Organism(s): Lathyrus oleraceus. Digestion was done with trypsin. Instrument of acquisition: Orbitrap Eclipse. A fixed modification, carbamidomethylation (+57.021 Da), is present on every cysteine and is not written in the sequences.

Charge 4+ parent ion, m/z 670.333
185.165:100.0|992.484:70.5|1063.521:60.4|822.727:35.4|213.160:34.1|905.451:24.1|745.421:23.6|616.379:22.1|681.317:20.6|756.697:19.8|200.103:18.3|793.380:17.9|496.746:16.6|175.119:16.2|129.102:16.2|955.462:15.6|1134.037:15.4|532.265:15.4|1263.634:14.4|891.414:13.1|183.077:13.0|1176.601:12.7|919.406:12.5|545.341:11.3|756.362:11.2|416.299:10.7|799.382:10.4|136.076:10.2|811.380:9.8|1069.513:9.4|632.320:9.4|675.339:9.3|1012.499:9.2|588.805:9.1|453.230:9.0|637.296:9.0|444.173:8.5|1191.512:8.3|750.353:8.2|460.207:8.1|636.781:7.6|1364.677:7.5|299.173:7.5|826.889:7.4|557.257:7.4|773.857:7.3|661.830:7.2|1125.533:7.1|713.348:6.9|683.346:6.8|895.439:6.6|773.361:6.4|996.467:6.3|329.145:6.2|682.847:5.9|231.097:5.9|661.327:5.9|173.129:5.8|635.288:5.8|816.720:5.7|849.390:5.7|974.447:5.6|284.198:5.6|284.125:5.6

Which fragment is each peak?
175.12 y1 +R, 416.30 y3 +LK, 545.34 y4 +E, 616.38 y5 +A, 745.42 y6 +E, 905.45 y7 +C, 453.23 y7++, 992.48 y8 +S, 496.75 y8++, 1063.52 y9 +A, 532.27 y9++, 1176.60 y10 +L, 588.81 y10++, 1263.63 y11 +S, 632.32 y11++, 1364.68 y12 +T, 682.85 y12++, 826.89 y14++ +CQ, 891.41 y15++ +E, 955.46 y16++ +K, 1069.51 y18++ +DI, 713.35 y18+++, 1134.04 y19++ +E, 756.36 y19+++, 822.73 y21+++ +AQ, 213.16 b2 +LV, 284.20 b3 +A, 1125.53 y19-NH3++, 185.17 a2, 200.10 int(AQ), 299.17 int(VAQ), 329.15 int(AQE), 444.17 int(AQED), 683.35 y12++ isotope, 756.70 y19+++ isotope

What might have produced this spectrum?
LVAQEDIKECQTSLASCEAELKR [99%]

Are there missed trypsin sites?
Missed cleavage count: 2; located after K8 and K22.